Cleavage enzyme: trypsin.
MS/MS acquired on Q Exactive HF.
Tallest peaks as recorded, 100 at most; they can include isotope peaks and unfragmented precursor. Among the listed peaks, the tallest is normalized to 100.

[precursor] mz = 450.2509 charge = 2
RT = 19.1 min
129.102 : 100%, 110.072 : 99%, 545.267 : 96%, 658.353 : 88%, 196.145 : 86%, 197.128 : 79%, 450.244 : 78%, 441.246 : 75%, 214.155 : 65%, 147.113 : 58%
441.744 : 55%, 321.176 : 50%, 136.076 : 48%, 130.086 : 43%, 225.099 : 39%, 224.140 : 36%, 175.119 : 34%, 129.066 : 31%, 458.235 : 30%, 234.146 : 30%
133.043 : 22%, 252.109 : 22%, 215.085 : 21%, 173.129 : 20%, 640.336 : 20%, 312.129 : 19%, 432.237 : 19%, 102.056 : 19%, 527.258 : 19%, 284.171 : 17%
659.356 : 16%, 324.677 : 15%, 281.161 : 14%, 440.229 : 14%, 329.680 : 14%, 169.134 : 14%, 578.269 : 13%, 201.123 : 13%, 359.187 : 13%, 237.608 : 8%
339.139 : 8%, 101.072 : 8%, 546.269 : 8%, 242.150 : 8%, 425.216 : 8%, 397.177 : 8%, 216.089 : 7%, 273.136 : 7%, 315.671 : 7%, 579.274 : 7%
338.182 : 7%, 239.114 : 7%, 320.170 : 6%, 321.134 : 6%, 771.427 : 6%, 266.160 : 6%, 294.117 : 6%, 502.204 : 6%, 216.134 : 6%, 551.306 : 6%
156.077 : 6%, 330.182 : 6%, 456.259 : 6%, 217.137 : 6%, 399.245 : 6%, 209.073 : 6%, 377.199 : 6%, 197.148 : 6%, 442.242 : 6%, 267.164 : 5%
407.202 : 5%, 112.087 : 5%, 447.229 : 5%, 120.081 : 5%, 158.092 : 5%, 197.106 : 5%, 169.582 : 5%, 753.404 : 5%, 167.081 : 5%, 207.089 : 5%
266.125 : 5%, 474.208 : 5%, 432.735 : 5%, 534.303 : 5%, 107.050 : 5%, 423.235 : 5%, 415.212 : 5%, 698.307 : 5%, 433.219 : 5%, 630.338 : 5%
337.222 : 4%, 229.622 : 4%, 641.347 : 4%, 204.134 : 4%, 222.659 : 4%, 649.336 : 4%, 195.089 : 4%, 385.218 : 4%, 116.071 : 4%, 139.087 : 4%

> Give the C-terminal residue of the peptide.
K, that is, lysine.

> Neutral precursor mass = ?
The calculation (m/z − 1.00728) × 2 returns 898.487 Da.

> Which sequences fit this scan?
QIISHSSK (0.99)

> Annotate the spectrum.
147.113 is y1; 234.146 is y2; 321.176 is y3; 458.235 is y4; 229.622 is y4++; 545.267 is y5; 273.136 is y5++; 658.353 is y6; 329.680 is y6++; 771.427 is y7; 242.150 is b2; 377.199 is b7++; 129.102 is y1-H2O; 130.086 is y1-NH3; 216.134 is y2-H2O; 440.229 is y4-H2O; 527.258 is y5-H2O; 640.336 is y6-H2O; 224.140 is b2-H2O; 337.222 is b3-H2O; 281.161 is b5-H2O++; 649.336 is b6-NH3; 324.677 is b6-H2O++; 101.072 is a1; 214.155 is a2; 441.246 is prec-H2O++; 173.129 is internal-IS-CO; 201.123 is internal-IS; 207.089 is internal-SH-H2O; 225.099 is internal-SH; 312.129 is internal-SHS; 320.170 is internal-ISH-H2O; 338.182 is internal-ISH; 425.216 is internal-ISHS; 110.072 is imm. H; 330.182 is y6++ isotope; 546.269 is y5 isotope; 659.356 is y6 isotope